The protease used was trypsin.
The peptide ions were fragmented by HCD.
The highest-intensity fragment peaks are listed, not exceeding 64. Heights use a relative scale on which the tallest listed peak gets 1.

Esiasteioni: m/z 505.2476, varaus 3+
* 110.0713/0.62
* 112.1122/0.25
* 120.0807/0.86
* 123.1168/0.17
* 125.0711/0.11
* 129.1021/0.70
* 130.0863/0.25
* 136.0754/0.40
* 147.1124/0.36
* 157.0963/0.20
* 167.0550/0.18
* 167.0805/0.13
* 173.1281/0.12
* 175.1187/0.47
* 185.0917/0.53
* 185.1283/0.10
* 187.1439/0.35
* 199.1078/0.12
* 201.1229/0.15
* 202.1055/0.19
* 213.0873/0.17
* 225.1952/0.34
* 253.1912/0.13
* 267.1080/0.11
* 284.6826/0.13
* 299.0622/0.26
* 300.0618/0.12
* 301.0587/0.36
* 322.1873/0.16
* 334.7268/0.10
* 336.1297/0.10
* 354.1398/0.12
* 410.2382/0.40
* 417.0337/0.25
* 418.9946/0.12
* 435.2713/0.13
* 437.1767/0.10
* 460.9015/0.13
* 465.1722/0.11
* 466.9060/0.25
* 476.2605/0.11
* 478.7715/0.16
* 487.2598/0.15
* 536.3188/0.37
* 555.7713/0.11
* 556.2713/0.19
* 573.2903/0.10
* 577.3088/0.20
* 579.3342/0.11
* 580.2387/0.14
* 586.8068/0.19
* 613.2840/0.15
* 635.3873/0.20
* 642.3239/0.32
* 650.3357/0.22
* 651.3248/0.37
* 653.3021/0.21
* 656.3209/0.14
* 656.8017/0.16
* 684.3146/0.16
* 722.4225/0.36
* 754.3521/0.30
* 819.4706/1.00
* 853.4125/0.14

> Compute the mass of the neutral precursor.
(m/z − 1.00728) × 3 = 1512.721 Da.

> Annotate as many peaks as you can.
y1 (175.1187) | y2 (322.1873) | y3 (435.2713) | y4 (536.3188) | y5 (635.3873) | y6 (722.4225) | y7 (819.4706) | y7^2+ (410.2382) | y8^2+ (478.7715) | y10^2+ (586.8068) | y11^2+ (651.3248) | y12^3+ (466.9060) | b2 (213.0873) | y11-H2O^2+ (642.3239) | a2 (185.0917) | internal VT-CO (173.1281) | internal VT (201.1229) | internal EH (267.1080) | internal SEH-H2O (336.1297) | internal SEH (354.1398) | internal PESEH (580.2387) | imm H (110.0713) | imm F (120.0807)

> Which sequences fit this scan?
DPESEHPSVTLFR (prob. 99%)